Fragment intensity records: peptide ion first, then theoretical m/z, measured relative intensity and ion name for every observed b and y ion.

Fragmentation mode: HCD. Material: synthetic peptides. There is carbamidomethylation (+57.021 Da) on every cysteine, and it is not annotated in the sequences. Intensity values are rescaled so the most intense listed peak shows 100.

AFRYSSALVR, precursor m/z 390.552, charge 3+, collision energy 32
175.119 65 y1
188.111 2 b3++
194.139 5 y3++
219.113 4 b2
274.187 74 y2
313.158 1 b5++
375.214 25 b3
387.271 100 y3
458.309 65 y4
476.272 49 y8++
538.277 9 b4
545.341 43 y5
549.806 93 y9++
625.309 12 b5
632.373 13 y6
712.341 20 b6
783.378 13 b7
795.436 15 y7

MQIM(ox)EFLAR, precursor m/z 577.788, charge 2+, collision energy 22
175.119 8 y1
246.156 13 y2
260.106 100 b2
359.240 10 y3
373.190 22 b3
391.697 1 y6++
448.239 25 y7++
506.309 11 y4
512.268 20 y8++
520.226 8 b4
635.351 21 y5
649.268 4 b5
782.387 47 y6
796.337 4 b6
895.471 96 y7
909.421 4 b7
980.458 3 b8
1023.529 7 y8

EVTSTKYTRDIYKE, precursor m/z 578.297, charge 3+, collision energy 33
148.060 48 y1
229.118 25 b2
276.155 31 y2
330.166 3 b3
439.219 10 y3
462.743 2 y7++
533.780 7 b9++
544.275 8 y8++
552.303 5 y4
591.293 7 b10++
608.322 18 y9++
647.836 3 b11++
658.846 23 y10++
667.330 3 y5
702.362 39 y11++
729.367 6 b12++
752.886 100 y12++
793.415 10 b13++
802.420 8 y13++
823.431 2 y6
924.479 7 y7
1066.553 7 b9
1087.542 14 y8
1215.637 3 y9
1316.684 2 y10

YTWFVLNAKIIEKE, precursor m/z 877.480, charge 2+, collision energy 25
148.060 4 y1
265.118 17 b2
276.155 54 y2
405.198 32 y3
451.198 26 b3
518.282 30 y4
578.850 6 y10++
598.266 31 b4
631.366 13 y5
652.385 13 y11++
697.334 24 b5
745.424 100 y12++
759.461 14 y6
795.948 25 y13++
803.953 15 b13++
810.419 14 b6
830.498 16 y7
924.461 4 b7
944.541 46 y8
995.499 12 b8
1057.625 80 y9
1123.594 5 b9
1156.694 56 y10
1236.678 22 b10
1303.762 35 y11
1349.762 26 b11
1478.804 23 b12
1489.841 9 y12

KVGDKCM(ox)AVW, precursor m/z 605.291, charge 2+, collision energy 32
205.097 100 y1
228.171 24 b2
285.192 6 b3
304.166 42 y2
400.219 42 b4
418.194 17 b7++
453.712 96 b8++
503.246 96 b9++
528.314 19 b5
688.345 12 b6
810.364 7 y6
835.380 13 b7
906.417 47 b8
982.412 47 y8
1005.486 46 b9
1081.480 16 y9

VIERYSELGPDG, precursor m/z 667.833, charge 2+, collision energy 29
191.066 4 y2
213.160 9 b2
288.119 100 y3
342.202 1 b3
345.140 74 y4
439.224 2 b7++
458.225 13 y5
495.766 1 b8++
498.303 6 b4
524.277 2 b9++
572.803 1 b10++
587.267 1 y6
618.299 1 y11++
630.317 1 b11++
661.367 4 b5
674.299 1 y7
748.399 9 b6
837.362 1 y8
877.441 62 b7
990.525 76 b8
993.464 3 y9
1047.547 88 b9
1122.506 16 y10
1235.590 2 y11

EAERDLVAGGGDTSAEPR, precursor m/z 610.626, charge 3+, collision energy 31
175.119 12 y1
272.172 90 y2
330.669 11 y6++
357.674 10 b6++
401.214 17 y3
472.251 54 y4
509.233 12 y11++
559.283 88 y5
660.331 83 y6
714.342 76 b6
775.358 25 y7
813.410 100 b7
832.380 32 y8
884.447 53 b8
889.401 34 y9
941.469 23 b9
946.422 75 y10
998.490 11 b10
1017.460 48 y11
1055.512 10 b11
1170.539 15 b12

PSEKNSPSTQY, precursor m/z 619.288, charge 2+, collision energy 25
182.081 8 y1
185.092 14 b2
310.140 28 y2
314.135 7 b3
370.682 1 b7++
411.187 12 y3
414.198 7 b8++
442.230 9 b4
464.722 7 b9++
498.219 6 y4
528.751 100 b10++
556.273 10 b5
570.762 2 y10++
595.272 42 y5
643.305 38 b6
682.304 10 y6
740.357 6 b7
796.347 4 y7
827.389 19 b8
924.442 10 y8
928.437 39 b9
1053.485 18 y9
1056.496 8 b10
1140.517 24 y10

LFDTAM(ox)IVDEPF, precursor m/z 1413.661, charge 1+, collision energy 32
166.086 7 y1
261.160 19 b2
263.139 44 y2
376.187 29 b3
477.234 28 b4
606.277 5 y5
695.307 100 b6
808.391 25 b7
907.459 6 b8
1022.486 5 b9

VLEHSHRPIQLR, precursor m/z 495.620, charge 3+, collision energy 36
175.119 30 y1
213.160 12 b2
288.203 2 y2
313.703 1 y5++
342.202 1 b3
391.753 5 y6++
416.262 4 y3
460.283 20 y7++
479.261 1 b4
503.799 57 y8++
572.328 82 y9++
626.398 39 y5
636.850 100 y10++
693.392 58 y11++